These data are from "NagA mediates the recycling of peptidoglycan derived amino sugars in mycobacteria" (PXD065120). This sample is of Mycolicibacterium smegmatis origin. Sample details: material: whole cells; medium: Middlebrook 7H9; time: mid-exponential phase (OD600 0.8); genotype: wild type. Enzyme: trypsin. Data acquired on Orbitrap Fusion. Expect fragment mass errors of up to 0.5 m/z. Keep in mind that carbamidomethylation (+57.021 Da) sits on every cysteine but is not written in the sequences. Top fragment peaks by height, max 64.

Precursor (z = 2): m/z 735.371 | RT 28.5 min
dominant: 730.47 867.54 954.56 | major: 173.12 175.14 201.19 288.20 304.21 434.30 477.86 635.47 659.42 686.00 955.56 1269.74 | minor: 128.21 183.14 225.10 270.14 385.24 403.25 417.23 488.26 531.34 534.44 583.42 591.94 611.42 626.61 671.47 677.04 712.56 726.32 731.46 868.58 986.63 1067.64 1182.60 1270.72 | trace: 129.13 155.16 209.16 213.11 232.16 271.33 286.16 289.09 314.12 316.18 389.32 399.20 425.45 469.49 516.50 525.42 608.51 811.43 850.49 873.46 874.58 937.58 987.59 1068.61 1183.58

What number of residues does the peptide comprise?
Peptide length = 13 residues.

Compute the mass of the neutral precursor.
The neutral mass is 1468.727 Da, from (m/z − 1.00728) × 2.

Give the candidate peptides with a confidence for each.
{"VTSDLSHAQNELR": "firm, 99%"}

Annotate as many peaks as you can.
173.12: a(2), 175.14: y(1), 183.14: b(2)-H2O, 201.19: b(2), 270.14: b(3)-H2O, 288.20: b(3) or y(2), 385.24: b(4)-H2O, 399.20: y(3)-H2O, 403.25: b(4), 417.23: y(3), 425.45: y(7)-H2O(2+), 434.30: y(7)(2+), 477.86: y(8)(2+), 488.26: a(5), 516.50: b(5), 525.42: y(9)-H2O(2+), 531.34: y(4), 534.44: y(9)(2+), 591.94: y(10)(2+) or b(11)(2+), 626.61: y(11)-H2O(2+), 635.47: y(11)(2+), 659.42: y(5), 677.04: y(12)-H2O(2+), 686.00: y(12)(2+), 726.32: parent-H2O(2+), 730.47: y(6), 731.46: y(6) M+1, 811.43: b(8), 850.49: y(7)-NH3, 867.54: y(7), 868.58: y(7) M+1, 937.58: y(8)-NH3, 954.56: y(8), 955.56: y(8) M+1, 1067.64: y(9), 1068.61: y(9) M+1, 1182.60: b(11) or y(10), 1269.74: y(11), 1270.72: y(11) M+1

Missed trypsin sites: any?
No, none.

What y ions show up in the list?
y1, y3, y4, y5, y6, y7, y8, y9, y11 and y12.

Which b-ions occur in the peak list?
b2, b4, b5 and b8.